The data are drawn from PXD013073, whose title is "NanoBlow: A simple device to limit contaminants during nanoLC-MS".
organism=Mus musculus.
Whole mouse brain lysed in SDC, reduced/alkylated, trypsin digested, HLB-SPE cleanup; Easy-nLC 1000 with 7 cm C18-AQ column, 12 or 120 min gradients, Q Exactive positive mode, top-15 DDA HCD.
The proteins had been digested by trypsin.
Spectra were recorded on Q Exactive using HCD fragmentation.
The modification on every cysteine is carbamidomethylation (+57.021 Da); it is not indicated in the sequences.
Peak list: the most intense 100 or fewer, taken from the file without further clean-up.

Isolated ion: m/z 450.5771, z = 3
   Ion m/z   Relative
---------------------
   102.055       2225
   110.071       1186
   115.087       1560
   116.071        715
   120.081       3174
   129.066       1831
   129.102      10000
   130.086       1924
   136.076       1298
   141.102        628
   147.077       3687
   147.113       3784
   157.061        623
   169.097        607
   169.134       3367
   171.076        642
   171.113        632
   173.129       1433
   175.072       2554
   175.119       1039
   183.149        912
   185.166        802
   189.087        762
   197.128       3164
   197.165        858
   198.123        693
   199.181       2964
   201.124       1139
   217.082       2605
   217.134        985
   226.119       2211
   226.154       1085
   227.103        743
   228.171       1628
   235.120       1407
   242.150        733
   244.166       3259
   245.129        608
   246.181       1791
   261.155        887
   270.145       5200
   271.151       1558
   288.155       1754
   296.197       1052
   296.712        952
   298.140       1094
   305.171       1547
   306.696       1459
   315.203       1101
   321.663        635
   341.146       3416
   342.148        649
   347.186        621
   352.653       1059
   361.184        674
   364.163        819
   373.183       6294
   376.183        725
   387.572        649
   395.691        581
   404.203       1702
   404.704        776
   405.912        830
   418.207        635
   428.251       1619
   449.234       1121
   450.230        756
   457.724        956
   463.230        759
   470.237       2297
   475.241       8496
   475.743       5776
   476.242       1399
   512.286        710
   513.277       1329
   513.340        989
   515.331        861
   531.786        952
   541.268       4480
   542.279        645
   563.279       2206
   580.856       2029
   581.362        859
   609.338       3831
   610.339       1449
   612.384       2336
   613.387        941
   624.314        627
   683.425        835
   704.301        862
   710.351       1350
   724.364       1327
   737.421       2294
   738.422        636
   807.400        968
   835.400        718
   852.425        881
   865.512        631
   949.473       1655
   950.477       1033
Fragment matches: y1 147.113 | y2 246.181 | y4 512.286 | y5 609.338 | y5^2 305.171 | y6 724.364 | y7 852.425 | y8 949.473 | y8^2 475.241 | y9^2 531.786 | b2 175.072 | b3 288.155 | y1-H2O 129.102 | y1-NH3 130.086 | y2-H2O 228.171 | y7-NH3 835.400 | y7-NH3^2 418.207 | b2-H2O 157.061 | b3-H2O 270.145 | a2 147.077 | internal-PQD 341.146 | internal-PHE 364.163 | internal-PHEV 463.230 | internal-PQDPHE 704.301 | immonium E 102.055 | immonium H 110.071 | b3-H2O iso1 271.151 | internal-PQD iso1 342.148 | y8^2 iso1 475.743 | y8^2 iso2 476.242 | y5 iso1 610.339 | y8 iso1 950.477
Interpretation: SSIIPQDPHEVK
ID confidence: very strong, 99%
Next best: nothing close
Elemental formula: C59H96N16O20
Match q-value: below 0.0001
Protein match: DmX-like protein 2 (Dmxl2, Q8BPN8)
Location: 205-216
Stretches of unproven order: H9-E10